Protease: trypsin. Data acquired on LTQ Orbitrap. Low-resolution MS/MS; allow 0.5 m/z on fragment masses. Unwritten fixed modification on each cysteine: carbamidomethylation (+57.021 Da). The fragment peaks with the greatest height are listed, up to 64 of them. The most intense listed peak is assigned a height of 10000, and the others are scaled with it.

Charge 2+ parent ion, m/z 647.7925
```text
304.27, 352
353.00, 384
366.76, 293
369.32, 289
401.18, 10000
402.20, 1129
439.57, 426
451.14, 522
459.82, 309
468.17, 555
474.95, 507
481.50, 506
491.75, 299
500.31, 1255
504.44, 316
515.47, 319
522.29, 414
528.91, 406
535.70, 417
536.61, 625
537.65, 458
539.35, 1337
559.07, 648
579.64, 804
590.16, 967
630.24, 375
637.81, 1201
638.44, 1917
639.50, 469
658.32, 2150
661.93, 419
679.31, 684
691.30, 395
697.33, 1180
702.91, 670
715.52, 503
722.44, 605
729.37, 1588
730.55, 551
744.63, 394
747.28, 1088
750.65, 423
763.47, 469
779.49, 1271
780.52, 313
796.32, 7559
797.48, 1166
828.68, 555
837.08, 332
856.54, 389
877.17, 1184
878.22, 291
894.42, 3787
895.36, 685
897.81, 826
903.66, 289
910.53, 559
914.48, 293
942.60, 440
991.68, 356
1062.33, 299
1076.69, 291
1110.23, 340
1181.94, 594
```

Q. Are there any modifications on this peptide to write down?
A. Yes; phosphorylation on S1.

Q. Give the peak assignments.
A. 304.27 (y(2)+ +ER), 401.18 (y(3)+ +P), 500.31 (y(4)+ +V), 658.32 (y(6)+ +SA), 729.37 (y(7)+ +A), 942.60 (y(9)+ +NV), 353.00 (b(4)+), 894.42 (b(10)+), 468.17 (b(6)-H3PO4+), 539.35 (b(7)-H3PO4+), 697.33 (b(9)-H3PO4+), 796.32 (b(10)-H3PO4+), 402.20 (y(3)+ iso1), 730.55 (y(7)+ iso1), 797.48 (b(10)-H3PO4+ iso1), 895.36 (b(10)+ iso1)

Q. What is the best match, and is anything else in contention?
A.
1. S(ph)AGGNVASAVPER (prob. 0.99)

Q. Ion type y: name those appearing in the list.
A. y2, y3, y4, y6, y7 and y9.

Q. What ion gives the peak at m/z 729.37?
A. At m/z 729.37: y(7)+, corresponding to the last 7 residues (ASAVPER), charge 1+.